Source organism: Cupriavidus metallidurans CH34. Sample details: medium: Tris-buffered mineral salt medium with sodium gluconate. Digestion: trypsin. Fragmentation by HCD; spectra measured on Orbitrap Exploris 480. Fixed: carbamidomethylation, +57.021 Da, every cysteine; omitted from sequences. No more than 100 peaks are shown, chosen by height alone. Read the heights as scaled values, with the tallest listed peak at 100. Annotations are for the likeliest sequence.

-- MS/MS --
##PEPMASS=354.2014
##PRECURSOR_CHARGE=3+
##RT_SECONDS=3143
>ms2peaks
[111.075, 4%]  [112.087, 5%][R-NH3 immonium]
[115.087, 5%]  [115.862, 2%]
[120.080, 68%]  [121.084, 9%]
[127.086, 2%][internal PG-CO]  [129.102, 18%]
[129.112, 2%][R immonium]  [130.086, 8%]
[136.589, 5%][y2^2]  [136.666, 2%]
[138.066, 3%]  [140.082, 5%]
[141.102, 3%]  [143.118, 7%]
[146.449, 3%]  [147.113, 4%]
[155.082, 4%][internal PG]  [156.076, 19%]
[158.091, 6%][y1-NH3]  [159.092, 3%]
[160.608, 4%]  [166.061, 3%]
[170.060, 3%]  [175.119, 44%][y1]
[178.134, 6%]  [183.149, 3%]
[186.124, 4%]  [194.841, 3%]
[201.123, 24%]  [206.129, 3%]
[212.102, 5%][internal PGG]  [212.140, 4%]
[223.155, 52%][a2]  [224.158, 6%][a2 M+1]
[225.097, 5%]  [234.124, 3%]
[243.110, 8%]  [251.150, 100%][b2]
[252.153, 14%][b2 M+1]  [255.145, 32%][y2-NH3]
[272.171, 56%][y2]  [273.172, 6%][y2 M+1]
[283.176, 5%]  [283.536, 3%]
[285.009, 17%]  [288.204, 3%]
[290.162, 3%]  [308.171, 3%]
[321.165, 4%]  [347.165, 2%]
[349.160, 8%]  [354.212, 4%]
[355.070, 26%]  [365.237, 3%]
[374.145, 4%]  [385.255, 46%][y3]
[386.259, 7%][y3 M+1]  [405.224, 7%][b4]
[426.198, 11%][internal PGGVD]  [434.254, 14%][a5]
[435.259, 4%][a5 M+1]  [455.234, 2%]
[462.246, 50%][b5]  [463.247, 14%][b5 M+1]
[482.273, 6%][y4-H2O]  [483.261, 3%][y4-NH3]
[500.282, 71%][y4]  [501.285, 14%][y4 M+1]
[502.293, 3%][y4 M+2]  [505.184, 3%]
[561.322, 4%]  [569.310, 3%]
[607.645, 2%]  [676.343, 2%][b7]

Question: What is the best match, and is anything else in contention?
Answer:
#1 HLPGGVDLPR (high)

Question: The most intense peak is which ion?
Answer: The peak at m/z 251.150 comes from b2, that is, the first 2 residues (HL), charge 1+.

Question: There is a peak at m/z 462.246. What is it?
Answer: m/z 462.246 is due to b5, that is, the first 5 residues (HLPGG), charge 1+.